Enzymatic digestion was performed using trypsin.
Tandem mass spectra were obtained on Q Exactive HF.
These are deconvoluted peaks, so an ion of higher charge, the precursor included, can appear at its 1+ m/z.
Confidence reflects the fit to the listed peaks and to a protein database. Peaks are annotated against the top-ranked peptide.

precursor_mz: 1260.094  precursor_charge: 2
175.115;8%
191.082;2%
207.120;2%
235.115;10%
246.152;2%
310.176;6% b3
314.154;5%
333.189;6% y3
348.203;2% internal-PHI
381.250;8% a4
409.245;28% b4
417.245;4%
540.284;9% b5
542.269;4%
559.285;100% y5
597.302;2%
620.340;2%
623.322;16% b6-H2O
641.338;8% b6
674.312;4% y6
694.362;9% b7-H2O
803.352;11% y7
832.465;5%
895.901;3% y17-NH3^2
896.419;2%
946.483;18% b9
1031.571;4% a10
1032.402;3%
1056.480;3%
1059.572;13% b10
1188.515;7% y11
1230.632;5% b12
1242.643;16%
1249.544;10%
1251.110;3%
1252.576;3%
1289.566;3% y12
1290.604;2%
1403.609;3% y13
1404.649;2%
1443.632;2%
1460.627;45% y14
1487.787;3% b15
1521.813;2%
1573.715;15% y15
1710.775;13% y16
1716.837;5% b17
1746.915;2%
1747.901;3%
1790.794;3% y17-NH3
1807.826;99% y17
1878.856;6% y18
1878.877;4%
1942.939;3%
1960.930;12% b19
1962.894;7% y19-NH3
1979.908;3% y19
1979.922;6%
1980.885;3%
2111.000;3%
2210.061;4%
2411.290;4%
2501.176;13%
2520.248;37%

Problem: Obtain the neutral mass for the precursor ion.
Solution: 2518.173 Da, calculated as (m/z − 1.00728) × 2.

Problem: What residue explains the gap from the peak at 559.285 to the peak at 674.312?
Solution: The gap equals 115.027 and corresponds to aspartate (D), which has a residue mass of 115.027.

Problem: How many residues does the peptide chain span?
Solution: The peptide has 24 residues.

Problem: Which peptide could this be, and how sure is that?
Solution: [-17.0265]-QVVVMTAPHIGNTGVNDEDPESAR (very high)

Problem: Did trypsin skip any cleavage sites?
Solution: No missed sites.